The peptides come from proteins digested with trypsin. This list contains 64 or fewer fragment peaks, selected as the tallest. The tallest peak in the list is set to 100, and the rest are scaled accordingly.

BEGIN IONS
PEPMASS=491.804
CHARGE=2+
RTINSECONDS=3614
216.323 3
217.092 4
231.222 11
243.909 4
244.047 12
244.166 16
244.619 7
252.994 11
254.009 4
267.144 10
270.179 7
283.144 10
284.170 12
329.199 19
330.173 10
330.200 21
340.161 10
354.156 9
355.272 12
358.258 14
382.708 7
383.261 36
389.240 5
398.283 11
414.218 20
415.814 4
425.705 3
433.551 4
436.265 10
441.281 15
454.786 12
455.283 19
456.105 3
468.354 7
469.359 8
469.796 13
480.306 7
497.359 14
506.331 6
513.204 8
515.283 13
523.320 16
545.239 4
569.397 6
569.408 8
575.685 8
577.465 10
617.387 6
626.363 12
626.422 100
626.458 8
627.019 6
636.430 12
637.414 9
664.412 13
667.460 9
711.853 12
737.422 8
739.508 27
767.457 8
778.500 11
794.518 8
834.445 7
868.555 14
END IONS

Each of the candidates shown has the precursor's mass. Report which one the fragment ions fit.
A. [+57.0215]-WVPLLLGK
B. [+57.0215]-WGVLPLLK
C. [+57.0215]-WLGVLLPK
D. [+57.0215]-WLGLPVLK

The answer is [+57.0215]-WLGVLLPK, option C. Matched b and y ion counts: 1 for A, 1 for B, 6 for C and 4 for D.

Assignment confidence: 90%
Labelled peaks:
| m/z | ion |
|---|---|
| 626.422 | y6 |
| 739.508 | y7 |
| 414.218 | b3 |
| 329.199 | a2 |
| 244.166 | y2 |
| 626.363 | b5 |
| 270.179 | LGV internal |
| 569.397 | y5 |